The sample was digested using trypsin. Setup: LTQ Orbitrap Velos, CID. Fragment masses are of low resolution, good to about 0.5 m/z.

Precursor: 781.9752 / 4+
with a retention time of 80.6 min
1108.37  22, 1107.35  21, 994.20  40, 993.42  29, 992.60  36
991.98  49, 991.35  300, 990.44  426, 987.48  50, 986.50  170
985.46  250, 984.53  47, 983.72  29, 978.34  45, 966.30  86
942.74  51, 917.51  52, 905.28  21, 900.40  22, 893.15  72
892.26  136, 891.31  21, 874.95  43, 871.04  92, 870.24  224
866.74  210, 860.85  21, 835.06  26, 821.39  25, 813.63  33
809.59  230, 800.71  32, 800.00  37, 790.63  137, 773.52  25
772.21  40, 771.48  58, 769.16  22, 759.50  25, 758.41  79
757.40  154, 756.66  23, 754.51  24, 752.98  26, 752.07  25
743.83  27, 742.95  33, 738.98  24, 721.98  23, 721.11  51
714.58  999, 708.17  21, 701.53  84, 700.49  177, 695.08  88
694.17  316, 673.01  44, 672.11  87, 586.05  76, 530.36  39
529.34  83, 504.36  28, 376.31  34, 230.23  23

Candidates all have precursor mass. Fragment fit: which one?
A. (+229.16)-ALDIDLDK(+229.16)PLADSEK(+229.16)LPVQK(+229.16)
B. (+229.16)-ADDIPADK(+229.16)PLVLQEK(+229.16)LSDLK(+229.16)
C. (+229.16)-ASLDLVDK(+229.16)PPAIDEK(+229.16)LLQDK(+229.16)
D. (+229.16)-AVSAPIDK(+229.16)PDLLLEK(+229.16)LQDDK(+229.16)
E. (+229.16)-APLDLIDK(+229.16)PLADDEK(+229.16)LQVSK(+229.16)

Candidate A. Matching b and y ions: 20 for A, 3 for B, 2 for C, 3 for D and 5 for E.

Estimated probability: 99%
Identified fragments: y1+ = 376.31; y2+ = 504.36; y4+ = 700.49; y5+ = 813.63; y8++ = 694.17; y12++ = 892.26; y13+++ = 714.58; b3+ = 529.34; b5+ = 757.40; b7+ = 985.46; b8++ = 672.11; b12++ = 870.24; b3+ M+1 = 530.36; y4+ M+1 = 701.53; b5+ M+1 = 758.41; b7+ M+1 = 986.50